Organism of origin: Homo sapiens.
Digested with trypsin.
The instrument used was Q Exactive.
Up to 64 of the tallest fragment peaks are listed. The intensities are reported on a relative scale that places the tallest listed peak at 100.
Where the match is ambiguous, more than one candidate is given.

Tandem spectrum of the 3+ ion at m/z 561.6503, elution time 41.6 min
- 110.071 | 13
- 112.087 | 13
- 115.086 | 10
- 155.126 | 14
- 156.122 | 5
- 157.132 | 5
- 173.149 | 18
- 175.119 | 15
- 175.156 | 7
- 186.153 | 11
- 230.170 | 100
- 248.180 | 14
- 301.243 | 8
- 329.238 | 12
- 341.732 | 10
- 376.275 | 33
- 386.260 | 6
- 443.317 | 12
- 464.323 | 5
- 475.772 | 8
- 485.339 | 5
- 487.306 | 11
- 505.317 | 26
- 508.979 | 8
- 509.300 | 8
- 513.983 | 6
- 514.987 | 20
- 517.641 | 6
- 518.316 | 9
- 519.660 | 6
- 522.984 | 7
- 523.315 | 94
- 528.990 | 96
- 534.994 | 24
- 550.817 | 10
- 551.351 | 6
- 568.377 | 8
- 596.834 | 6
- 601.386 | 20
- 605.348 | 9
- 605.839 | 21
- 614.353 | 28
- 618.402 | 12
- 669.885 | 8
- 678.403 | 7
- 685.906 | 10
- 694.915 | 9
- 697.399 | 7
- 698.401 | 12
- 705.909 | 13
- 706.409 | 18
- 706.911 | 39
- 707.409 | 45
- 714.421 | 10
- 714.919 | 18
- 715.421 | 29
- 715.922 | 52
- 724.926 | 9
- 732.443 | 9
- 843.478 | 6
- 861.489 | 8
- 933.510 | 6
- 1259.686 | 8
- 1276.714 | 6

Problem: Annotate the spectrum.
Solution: immonium R-NH3 112.087, cleaved tag 230.170, a1 301.243, b1 329.238, y1 376.275, b2 485.339, y2-H2O 487.306, y2 505.317, y6^2+ 509.300, precursor-H3PO4^3+ 528.990, y7-H3PO4^2+ 550.817, b3-H3PO4 568.377, b8-H3PO4^2+ 605.348, y3 618.402, y4-NH3 715.421, y4 732.443, y5-H2O 843.478, y5 861.489

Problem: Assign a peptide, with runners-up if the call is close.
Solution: [+229.1629]-VRT[+79.9663]RENLEK[+229.1629]
Confidence: 0.99

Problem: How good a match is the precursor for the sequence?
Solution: The deviation from the calculated m/z of 561.6500 is +0.5 ppm.

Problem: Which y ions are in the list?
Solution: y1, y2, y3, y4, y5 and y6.

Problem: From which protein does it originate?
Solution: Caveolae-associated protein 1 (CAVIN1, Q6NZI2), residues 246 to 254.

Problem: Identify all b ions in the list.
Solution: b1 and b2.